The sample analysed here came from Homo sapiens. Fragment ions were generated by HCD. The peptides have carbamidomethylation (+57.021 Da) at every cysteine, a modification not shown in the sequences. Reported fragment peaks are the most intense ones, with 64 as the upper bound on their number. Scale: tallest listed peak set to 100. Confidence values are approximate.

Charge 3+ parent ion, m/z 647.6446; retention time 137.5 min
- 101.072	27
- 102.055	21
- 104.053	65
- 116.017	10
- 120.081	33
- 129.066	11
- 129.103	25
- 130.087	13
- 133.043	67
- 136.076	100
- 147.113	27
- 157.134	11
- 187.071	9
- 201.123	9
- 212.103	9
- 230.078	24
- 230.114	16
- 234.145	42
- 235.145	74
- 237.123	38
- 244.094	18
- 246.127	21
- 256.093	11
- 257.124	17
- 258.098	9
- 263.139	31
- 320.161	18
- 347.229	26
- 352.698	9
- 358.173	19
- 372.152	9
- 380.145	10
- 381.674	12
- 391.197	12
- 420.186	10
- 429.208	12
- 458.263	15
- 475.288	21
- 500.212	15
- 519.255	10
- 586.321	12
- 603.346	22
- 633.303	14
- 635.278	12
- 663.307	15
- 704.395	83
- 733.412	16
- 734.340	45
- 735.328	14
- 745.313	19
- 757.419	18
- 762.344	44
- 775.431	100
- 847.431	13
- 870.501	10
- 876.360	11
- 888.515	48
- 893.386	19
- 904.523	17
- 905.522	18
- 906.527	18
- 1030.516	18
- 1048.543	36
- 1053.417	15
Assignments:
imm Q	101.072
imm E	102.055
imm M	104.053
internal-GA	129.066
y1-18	129.103
y1-17	130.087
imm C(cam)	133.043
imm Y	136.076
y1	147.113
internal-LS	201.123
internal-TQ-18	212.103
internal-TQ	230.114
y2	234.145
a2	235.145
internal-NE	244.094
internal-QQ	257.124
b2	263.139
b3	320.161
y3	347.229
y6^2	352.698
internal-TQQ	358.173
internal-QNE	372.152
b4	391.197
internal-YGAQ	420.186
internal-ATQQ	429.208
y4-17	458.263
y4	475.288
b5	519.255
y5-17	586.321
y5	603.346
b6	633.303
y6	704.395
b7-17	745.313
y7-18	757.419
b7	762.344
y7	775.431
y8-18	870.501
b8-17	876.360
y8	888.515
b8	893.386
y9	1048.543
b9	1053.417
Rank 1: VYGAQNEMCLATQQLSK
P(correct): 99%
Close rivals: none found
Modifications: only the fixed ones
Chemical formula: C81H133N23O28S2
Error: -0.6 ppm
Share of listed intensity explained: 75%
From protein: DCC-interacting protein 13-beta (APPL2, Q8NEU8)